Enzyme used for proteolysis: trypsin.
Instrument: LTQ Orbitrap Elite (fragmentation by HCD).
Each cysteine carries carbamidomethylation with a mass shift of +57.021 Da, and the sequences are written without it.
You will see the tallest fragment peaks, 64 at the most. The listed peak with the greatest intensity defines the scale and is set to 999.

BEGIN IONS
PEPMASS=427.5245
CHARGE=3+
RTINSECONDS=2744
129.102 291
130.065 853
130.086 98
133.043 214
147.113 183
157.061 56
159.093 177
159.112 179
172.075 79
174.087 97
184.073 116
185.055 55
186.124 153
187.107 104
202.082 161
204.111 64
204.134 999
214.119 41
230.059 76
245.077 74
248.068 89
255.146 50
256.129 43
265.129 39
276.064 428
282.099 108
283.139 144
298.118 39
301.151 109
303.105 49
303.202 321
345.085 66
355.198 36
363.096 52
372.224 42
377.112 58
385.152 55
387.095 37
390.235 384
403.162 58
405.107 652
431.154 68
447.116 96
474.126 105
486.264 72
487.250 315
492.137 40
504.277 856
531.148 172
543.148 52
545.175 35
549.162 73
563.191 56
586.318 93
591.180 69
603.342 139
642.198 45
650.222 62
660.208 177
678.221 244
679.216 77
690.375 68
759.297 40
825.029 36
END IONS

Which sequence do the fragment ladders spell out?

With m/z 427.5245 and charge 3+, the precursor has a neutral mass of 1279.552 Da.

Starting from water plus a proton (19.018), the y series reads from the C-terminus:
y1 147.113: +128.095 = K
y2 204.134: +57.021 = G
y3 303.202: +99.068 = V
y4 390.235: +87.033 = S
y5 504.277: +114.042 = N
y6 603.342: +99.065 = V
y7 690.375: +87.033 = S
Taking the last y ion from MH+ leaves 590.18 = residues not identified by this step

b series read N-terminus first; origin at a proton (1.007):
b2 276.064: +275.057 = a gap, perhaps C(+57.02) + D
b3 405.107: +129.043 = E
b5 678.221: +273.114 = a gap, perhaps C(+57.02) + L/I, or S + W

Between the cleavages of b 405.107 and y 690.375, by the precursor mass: 186.08 = W

Together the steps give [275.057]EWSVNSVGK, with each open stretch written as its mass.

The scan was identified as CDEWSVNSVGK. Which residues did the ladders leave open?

C(cam)D accounts for the 275.057 gap (calc. 275.058).
Total: 1279.550 Da calculated, 1279.552 Da from the precursor.

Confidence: confident
Peak assignments:
y2	204.134
y5	504.277
b3	405.107
b2	276.064
y4	390.235
y3	303.202
y5-NH3	487.250
y1-H2O	129.102
b5	678.221
a1	133.043
y1	147.113
Imm-W	159.093
b5-H2O	660.208
NS internal	202.082
y2-H2O	186.124
SVN-H2O internal	283.139
y6	603.342
NS-H2O internal	184.073
SVN internal	301.151
y2-NH3	187.107
y1-NH3	130.086
NS-CO internal	174.087
y6-NH3	586.318
a2	248.068
DE internal	245.077
y5-H2O	486.264
y7	690.375
DEW internal	431.154
a5	650.222
a3	377.112
EWS internal	403.162
EWS-H2O internal	385.152
y4-H2O	372.224
VN internal	214.119
b3-H2O	387.095